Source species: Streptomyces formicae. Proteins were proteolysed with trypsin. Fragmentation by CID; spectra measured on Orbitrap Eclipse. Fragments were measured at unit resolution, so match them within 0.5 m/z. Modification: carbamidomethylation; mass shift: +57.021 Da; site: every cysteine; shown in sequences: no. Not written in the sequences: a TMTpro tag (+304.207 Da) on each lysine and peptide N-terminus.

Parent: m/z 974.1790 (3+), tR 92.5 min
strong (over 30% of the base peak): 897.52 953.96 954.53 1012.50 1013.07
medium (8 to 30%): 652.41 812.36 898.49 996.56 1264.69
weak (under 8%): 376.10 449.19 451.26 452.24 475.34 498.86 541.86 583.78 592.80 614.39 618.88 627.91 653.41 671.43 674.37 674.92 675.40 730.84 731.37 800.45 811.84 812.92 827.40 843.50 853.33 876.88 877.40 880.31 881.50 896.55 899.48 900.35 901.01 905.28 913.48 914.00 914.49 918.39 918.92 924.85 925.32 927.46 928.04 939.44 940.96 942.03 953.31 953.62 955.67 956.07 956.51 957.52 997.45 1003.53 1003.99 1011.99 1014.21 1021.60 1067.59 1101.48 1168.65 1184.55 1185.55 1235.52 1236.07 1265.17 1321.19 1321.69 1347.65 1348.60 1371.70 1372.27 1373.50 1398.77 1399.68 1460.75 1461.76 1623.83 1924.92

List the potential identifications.
FTVPNGTYYLYETAVPEGYK
Match confidence: confident
Could also be: nothing close

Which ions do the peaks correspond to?
- 451.26: y1
- 652.41: b3
- 671.43: y3
- 674.37: b9^2+
- 812.36: b11^2+
- 876.88: b12^2+
- 897.52: y5
- 898.49: y5 13C
- 918.39: b13-H2O^2+
- 927.46: b13^2+
- 953.96: b14-H2O^2+
- 996.56: y6
- 997.45: y6 13C
- 1012.50: b15^2+
- 1067.59: y7
- 1347.65: b9
- 1348.60: b9 13C
- 1623.83: b11
- 1924.92: b14

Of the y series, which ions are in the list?
y1, y3, y5, y6 and y7.

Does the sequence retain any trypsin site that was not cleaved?
None were missed.

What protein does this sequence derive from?
SD-repeat containing protein B domain-containing protein (KY5_0206c, A0A291Q152), residues 900 to 919.